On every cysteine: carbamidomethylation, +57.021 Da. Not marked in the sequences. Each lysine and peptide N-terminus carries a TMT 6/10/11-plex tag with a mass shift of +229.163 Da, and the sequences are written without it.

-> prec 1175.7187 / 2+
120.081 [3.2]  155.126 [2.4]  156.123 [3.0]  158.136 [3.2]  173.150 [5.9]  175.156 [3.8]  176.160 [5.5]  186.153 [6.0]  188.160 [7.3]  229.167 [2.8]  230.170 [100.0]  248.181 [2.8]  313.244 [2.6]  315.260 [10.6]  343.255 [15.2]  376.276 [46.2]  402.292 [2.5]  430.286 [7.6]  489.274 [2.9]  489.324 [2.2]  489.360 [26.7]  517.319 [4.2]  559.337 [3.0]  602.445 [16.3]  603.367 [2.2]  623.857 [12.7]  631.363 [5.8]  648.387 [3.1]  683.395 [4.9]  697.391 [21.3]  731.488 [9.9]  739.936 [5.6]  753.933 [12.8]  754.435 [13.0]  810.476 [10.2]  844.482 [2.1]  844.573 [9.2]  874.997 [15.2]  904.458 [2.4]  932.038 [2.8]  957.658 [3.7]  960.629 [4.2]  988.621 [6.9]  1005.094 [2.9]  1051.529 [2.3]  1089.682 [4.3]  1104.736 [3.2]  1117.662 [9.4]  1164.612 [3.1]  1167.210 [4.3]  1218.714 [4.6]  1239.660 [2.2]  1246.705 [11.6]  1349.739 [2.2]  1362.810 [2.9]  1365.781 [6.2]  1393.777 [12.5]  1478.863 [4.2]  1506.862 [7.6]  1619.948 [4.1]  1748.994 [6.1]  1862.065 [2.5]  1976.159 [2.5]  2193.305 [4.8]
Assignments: 376.276 (y1+ +K) | 489.360 (y2+ +L) | 602.445 (y3+ +I) | 731.488 (y4+ +E) | 844.573 (y5+ +L) | 957.658 (y6+ +I) | 1362.810 (y9+ +EEF) | 343.255 (b1+ +L) | 430.286 (b2+ +S) | 517.319 (b3+ +S) | 631.363 (b4+ +N) | 988.621 (b5+ +K) | 1117.662 (b6+ +E) | 1246.705 (b7+ +E) | 623.857 (b7++) | 1393.777 (b8+ +F) | 697.391 (b8++) | 1506.862 (b9+ +I) | 753.933 (b9++) | 1619.948 (b10+ +L) | 810.476 (b10++) | 1748.994 (b11+ +E) | 874.997 (b11++) | 1862.065 (b12+ +I) | 315.260 (a1+) | 402.292 (a2+) | 489.324 (a3+) | 603.367 (a4+) | 960.629 (a5+) | 1218.714 (a7+) | 1365.781 (a8+) | 1478.863 (a9+) | 1167.210 (p-NH3++) | 120.081 (immonium F) | 230.170 (whole tag) | 754.435 (b9++ isotope)
Interpretation: LSSNKEEFILEILK (almost certain, 99%)
Modified residues: only the fixed ones
Intensity explained: 81%
Cleavages seen: 13 of 13
Source protein: Titin (Ttn, A2ASS6)
Protein positions: 34689-34702
Taxon: Mus musculus
Neutral mass: 2349.423 Da
Order not shown by the fragments: none

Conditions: Species of origin: Mus musculus. The sample: material: skeletal muscle. Digest: trypsin. Acquisition was done on Q Exactive HF.